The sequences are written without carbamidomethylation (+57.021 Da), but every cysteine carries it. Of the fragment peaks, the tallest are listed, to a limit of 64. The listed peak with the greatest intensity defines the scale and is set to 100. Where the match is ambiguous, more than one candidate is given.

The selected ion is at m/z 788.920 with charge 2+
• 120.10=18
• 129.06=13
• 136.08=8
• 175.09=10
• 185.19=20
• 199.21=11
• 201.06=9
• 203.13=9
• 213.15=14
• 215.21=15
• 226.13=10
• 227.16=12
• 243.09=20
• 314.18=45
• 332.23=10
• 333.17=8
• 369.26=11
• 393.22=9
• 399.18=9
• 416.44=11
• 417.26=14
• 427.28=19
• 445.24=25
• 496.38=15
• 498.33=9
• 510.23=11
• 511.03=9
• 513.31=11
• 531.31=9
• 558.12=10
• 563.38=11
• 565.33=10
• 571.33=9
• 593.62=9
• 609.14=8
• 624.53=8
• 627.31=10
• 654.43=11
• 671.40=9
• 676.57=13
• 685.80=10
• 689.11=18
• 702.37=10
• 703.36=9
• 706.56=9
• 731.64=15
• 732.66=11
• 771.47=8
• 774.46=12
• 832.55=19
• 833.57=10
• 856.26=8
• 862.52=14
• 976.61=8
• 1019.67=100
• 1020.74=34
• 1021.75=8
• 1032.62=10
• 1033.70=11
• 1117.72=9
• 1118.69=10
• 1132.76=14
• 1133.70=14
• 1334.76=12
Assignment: LEAMLPTDLAEFVK
ID confidence: 99%
Backbone bonds with an ion: 6 of 13
Protein match: Sporozoite protein with an altered thrombospondin repeat SPATR (TGME49_293900, A0A125YR89)
Species: Toxoplasma gondii
Order taken from the database: L1-E2, P6-D8, L9-E11, F12-K14
Matched peaks:
1019.67: y9
314.18: b3
1020.74: y9 13C
445.24: b4
243.09: b2
427.28: b4-H2O
120.10: immonium F
215.21: a2
417.26: a4
1132.76: y10
129.06: y1-H2O
1334.76: y12
627.31: a6
558.12: b5 or y10-H2O²⁺
393.22: y3
706.56: y6

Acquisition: Organism: Toxoplasma gondii. Peptides were generated by digestion with trypsin. Instrument for these spectra: Orbitrap Eclipse. Fragment tolerance: 0.5 m/z.